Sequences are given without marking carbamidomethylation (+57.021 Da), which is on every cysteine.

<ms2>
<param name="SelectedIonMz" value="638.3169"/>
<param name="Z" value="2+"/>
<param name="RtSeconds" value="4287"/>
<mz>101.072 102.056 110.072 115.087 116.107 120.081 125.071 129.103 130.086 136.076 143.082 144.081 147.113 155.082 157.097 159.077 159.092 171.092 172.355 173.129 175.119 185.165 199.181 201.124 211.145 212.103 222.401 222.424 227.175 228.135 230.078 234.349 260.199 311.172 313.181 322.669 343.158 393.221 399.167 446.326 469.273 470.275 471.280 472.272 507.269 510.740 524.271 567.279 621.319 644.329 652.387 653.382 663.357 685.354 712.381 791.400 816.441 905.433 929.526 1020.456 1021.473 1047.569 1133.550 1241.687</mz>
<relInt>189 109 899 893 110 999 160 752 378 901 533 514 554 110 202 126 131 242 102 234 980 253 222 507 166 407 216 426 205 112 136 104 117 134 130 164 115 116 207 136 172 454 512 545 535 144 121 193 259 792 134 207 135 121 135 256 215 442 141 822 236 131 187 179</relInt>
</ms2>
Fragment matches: y(1) 175.119, y(3) 393.221, y(4) 507.269, y(5) 644.329, y(5)^2 322.669, y(6) 791.400, y(7) 905.433, y(8) 1020.456, y(8)^2 510.740, y(9) 1133.550, y(9)^2 567.279, b(1) 143.082, a(1) 115.087, immonium H 110.072, immonium F 120.081
Rank 1: (+43.01)-VIDNFHNAFR 99%
Chemical formula: C57H82N18O16; Intensity explained: 40%; Measured neutral mass: 1274.619 Da; Order taken from the database: A8-F9

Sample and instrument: Sample source (organism): Homo sapiens. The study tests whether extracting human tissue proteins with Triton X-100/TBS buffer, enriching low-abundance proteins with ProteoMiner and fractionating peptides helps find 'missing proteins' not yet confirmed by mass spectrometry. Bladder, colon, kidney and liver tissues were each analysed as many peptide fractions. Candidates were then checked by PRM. Experimental condition: material: liver tissue; method: LC-MS/MS, Q Exactive HF. MS/MS fragmentation: HCD.